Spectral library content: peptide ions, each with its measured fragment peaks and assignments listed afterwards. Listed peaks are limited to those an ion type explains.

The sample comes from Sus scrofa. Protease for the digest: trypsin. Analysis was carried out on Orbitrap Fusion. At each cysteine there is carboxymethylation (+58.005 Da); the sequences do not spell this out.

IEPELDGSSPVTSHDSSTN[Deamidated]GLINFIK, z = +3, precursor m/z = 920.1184
```text
[199.107 14] "int(EP-CO)"
[215.138 22] "a2"
[227.102 34] "int(EP)"
[243.133 13] "b2"
[340.186 13] "b3"
[455.214 20] "int(PELD)"
[521.308 6] "y4"
[723.862 7] "y13²⁺"
[804.497 18] "y7"
[839.410 100] "y24³⁺"
[915.962 16] "y17²⁺"
[916.464 25] "y17²⁺ M+1"
[959.482 12] "y18²⁺"
[959.980 18] "y18²⁺ M+1"
[1002.999 7] "y19²⁺"
[1003.500 13] "y19²⁺ M+1"
[1031.506 29] "y20²⁺"
[1080.506 6] "y21-NH3²⁺"
[1089.021 32] "y21²⁺"
[1145.560 38] "y22²⁺"
[1210.078 7] "y23²⁺"
[1210.587 13] "y23²⁺ M+1"
[1258.603 29] "y24²⁺"
[1309.660 11] "y12"
[1446.722 5] "y13"
```
P(correct): 95%